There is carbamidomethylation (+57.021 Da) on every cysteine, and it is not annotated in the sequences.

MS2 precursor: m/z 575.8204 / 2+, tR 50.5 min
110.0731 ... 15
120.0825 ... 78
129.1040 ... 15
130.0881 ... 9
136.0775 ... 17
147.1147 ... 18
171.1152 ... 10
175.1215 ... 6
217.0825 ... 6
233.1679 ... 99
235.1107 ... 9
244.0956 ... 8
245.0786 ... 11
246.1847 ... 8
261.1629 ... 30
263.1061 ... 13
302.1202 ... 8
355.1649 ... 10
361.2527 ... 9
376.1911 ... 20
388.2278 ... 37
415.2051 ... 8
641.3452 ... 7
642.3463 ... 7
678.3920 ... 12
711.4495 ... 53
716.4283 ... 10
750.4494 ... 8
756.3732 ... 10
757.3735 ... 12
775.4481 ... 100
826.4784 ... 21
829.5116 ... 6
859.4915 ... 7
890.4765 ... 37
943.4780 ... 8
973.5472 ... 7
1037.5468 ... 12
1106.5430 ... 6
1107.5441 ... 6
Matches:
- IFDPGM(+15.99)ITLK, 0.99
Matched intensity: 77% | Residues the ladder does not order: G5-I7, T8-L9
Fragment matches: {"775.4481": "y7", "233.1679": "a2", "120.0825": "F immonium", "711.4495": "y7-CH4SO", "388.2278": "y7^2+", "890.4765": "y8", "261.1629": "b2", "826.4784": "y8-CH4SO", "376.1911": "b3", "147.1147": "y1", "129.1040": "y1-H2O", "263.1061": "internal FD", "1037.5468": "y9", "678.3920": "y6", "130.0881": "y1-NH3", "235.1107": "internal FD-CO", "361.2527": "y3", "302.1202": "internal PGM(+15.99)", "415.2051": "internal PGM(+15.99)I", "973.5472": "y9-CH4SO"}

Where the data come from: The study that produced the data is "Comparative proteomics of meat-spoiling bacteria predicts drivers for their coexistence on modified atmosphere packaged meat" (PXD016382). The sample: material: bacterial cells; medium: meat simulation medium; time: exponential growth phase. Digest: trypsin. Note that the data were acquired on Q Exactive HF-X with HCD fragmentation.